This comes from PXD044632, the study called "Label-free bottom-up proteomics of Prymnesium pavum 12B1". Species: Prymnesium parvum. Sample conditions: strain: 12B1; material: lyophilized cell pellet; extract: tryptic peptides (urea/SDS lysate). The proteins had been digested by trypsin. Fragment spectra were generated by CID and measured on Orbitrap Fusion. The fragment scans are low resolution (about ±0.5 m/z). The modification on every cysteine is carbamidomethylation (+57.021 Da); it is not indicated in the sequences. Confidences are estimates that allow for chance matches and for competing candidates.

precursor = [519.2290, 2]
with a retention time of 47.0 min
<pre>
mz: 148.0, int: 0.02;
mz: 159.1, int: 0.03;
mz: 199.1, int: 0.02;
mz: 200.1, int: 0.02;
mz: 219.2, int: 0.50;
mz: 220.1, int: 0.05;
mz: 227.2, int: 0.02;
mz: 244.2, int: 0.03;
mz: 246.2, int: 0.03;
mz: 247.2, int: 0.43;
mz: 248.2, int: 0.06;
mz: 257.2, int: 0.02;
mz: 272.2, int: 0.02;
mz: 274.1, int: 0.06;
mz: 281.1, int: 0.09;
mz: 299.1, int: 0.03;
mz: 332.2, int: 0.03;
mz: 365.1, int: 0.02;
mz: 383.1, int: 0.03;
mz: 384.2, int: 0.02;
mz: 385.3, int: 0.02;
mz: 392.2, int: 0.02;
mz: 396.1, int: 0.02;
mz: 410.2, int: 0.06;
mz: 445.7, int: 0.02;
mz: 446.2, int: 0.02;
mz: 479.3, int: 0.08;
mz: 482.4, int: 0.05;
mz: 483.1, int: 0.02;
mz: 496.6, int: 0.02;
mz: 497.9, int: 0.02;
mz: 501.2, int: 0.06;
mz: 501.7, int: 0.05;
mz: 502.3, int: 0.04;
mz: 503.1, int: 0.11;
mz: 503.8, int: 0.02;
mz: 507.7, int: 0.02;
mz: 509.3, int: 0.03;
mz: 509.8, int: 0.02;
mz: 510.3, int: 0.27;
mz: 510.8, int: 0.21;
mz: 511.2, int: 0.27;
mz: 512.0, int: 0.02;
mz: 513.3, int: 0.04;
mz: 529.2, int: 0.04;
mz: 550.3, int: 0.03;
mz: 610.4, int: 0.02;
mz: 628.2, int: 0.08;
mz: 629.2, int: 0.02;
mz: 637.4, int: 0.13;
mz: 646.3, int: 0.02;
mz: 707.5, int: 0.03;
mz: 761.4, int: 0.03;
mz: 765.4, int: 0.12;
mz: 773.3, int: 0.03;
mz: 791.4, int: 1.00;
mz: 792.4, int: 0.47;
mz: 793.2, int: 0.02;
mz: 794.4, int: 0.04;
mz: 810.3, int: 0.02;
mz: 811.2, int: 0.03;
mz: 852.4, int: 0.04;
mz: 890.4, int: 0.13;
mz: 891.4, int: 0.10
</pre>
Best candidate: FVYVHDEE
Est. probability: 0.99
Could also be: n/a
Molecular formula: C48H64N10O16
Mass error: -6.5 ppm
Explained intensity: 56%
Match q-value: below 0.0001
Protein's organism: Prymnesium parvum
Peak labels:
791.4 → y_6
219.2 → a_2
792.4 → y_6 isotope
247.2 → b_2
510.3 → prec-H2O++
890.4 → y_7 or b_7
410.2 → b_3
529.2 → y_4
509.3 → b_4
761.4 → b_6
773.3 → y_6-H2O
646.3 → b_5
148.0 → y_1